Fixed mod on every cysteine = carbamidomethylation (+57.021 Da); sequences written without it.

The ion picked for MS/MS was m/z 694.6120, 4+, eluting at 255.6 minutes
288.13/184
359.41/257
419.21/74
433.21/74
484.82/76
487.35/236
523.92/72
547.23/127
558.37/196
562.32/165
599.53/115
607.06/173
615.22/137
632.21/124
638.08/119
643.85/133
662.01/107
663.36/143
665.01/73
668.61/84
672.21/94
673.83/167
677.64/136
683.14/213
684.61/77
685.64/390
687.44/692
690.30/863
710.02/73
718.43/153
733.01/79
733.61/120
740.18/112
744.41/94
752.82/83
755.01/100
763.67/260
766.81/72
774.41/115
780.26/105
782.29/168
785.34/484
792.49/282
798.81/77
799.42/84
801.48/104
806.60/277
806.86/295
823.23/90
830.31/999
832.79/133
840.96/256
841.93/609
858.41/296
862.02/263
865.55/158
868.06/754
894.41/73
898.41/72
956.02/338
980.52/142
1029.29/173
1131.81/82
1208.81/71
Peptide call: RLDIDPTRVEMGWIIDFCAQALR
Reliability: confident, 99%
Close rivals: none
PTMs: only the fixed ones | Formula: C122H195N35O35S2 | Mass error: +6.9 ppm | Bond coverage: 10 of 22 | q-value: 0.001 | From protein: Formate--tetrahydrofolate ligase (fhs, A0A5K8A1M9) | Location: 175-197 | Neutral mass: 2774.419 Da
Assigned peaks:
288.13: y2
359.41: y3
433.21: y7^2
487.35: y4
558.37: y5
599.53: b15^3
690.30: parent-H2O^4
718.43: y6
785.34: b13^2
806.60: b20^3
830.31: b21^3
841.93: b14^2
865.55: y7
868.06: b22^3
898.41: b15^2
956.02: b16^2
980.52: y8

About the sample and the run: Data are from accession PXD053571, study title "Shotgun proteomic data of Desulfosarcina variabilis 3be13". Sample: Desulfosarcina variabilis str. Montpellier. Recorded for this sample: strain: 3be13; material: cell pellet. Protein digestion was performed with trypsin. For these measurements the instrument was Bruker Daltonics amaZon series. Expect fragment mass errors of up to 0.5 m/z.